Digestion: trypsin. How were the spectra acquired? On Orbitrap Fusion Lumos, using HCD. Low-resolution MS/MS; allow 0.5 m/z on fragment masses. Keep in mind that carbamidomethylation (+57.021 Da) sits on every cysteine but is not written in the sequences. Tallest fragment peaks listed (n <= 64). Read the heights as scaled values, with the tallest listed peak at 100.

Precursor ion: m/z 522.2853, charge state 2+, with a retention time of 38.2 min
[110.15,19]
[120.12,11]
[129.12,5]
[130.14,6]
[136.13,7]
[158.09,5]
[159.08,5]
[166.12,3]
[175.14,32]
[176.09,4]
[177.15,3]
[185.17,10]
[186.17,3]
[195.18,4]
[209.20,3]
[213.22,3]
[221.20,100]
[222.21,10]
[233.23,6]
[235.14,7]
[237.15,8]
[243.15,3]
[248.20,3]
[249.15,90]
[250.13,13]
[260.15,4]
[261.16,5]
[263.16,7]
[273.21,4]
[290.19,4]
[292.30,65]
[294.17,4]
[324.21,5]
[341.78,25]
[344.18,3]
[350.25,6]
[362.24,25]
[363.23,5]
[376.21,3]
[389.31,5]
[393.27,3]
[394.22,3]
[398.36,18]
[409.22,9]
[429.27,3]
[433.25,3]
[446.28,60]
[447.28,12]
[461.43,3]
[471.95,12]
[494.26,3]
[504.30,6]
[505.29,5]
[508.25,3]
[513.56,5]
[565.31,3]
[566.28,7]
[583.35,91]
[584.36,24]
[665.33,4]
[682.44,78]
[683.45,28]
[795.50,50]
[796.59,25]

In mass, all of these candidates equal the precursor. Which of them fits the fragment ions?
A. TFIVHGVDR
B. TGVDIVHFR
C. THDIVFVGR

Option: A; peptide: TFIVHGVDR.

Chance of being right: 99%
Matched peaks:
110.15 immonium H
120.12 immonium F
158.09 y1-NH3
175.14 y1
221.20 a2
249.15 b2
273.21 y2-NH3
290.19 y2
292.30 y5^2+
341.78 y6^2+
344.18 b3-H2O
362.24 b3
363.23 b3 isotope
389.31 y3
398.36 y7^2+
429.27 y4-NH3
446.28 y4
447.28 y4 isotope
461.43 b4
471.95 y8^2+
565.31 y5-H2O
566.28 y5-NH3
583.35 y5
584.36 y5 isotope
665.33 y6-NH3
682.44 y6
683.45 y6 isotope
795.50 y7
796.59 y7 isotope